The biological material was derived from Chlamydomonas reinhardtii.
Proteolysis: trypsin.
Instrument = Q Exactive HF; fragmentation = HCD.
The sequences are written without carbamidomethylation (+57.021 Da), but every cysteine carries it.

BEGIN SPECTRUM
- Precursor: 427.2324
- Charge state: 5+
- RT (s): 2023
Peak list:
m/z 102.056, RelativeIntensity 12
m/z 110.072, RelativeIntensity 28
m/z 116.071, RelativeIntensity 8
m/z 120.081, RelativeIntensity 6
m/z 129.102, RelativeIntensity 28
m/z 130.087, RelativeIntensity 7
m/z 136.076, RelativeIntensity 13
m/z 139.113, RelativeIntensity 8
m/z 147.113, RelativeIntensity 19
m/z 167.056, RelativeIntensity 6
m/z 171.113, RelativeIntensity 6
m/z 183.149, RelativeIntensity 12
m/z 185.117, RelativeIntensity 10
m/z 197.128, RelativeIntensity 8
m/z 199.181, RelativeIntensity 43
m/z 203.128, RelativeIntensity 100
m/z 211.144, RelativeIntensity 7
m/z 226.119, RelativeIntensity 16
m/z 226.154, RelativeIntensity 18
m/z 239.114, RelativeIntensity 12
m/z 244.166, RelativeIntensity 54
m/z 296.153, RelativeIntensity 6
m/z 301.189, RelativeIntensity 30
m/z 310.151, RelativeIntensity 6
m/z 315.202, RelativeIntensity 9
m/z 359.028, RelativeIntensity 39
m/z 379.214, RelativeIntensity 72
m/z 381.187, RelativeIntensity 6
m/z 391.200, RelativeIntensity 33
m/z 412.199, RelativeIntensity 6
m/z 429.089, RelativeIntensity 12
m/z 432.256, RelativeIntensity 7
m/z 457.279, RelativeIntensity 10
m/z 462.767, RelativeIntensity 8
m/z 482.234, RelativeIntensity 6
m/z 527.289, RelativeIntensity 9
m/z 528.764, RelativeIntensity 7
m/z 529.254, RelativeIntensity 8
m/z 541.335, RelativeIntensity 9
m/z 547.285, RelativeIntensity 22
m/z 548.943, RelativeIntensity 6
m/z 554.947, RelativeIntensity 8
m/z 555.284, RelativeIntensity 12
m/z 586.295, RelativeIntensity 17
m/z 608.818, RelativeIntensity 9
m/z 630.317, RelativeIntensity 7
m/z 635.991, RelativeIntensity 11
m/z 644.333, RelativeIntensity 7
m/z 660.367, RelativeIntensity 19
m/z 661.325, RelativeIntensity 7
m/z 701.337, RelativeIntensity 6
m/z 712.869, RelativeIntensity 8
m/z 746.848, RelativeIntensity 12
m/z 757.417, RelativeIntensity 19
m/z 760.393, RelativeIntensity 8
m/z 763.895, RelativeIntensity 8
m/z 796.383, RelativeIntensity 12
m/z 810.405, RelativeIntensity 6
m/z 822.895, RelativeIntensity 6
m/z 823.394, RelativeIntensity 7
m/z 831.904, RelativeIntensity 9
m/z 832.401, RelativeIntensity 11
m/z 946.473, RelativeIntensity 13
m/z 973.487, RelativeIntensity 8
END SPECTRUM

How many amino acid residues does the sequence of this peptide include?
20 residues long.

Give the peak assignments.
147.113 -> y1, 244.166 -> y2, 315.202 -> y3, 462.767 -> y9^2, 527.289 -> y10^2, 608.818 -> y11^2, 644.333 -> y12^2, 712.869 -> y13^2, 554.947 -> y15^3, 635.991 -> y18^3, 129.102 -> y1-H2O, 130.087 -> y1-NH3, 226.154 -> y2-H2O, 199.181 -> a2, 226.119 -> internal-PGA, 310.151 -> internal-THA, 381.187 -> internal-GSVH, 102.056 -> immonium E, 110.072 -> immonium H, 136.076 -> immonium Y, 555.284 -> y15^3 isotope

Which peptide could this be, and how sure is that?
LIGSVHTHAYEERPGAVAPK - 0.99

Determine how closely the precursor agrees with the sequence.
m/z (calc) = 427.2308; error = +3.8 ppm.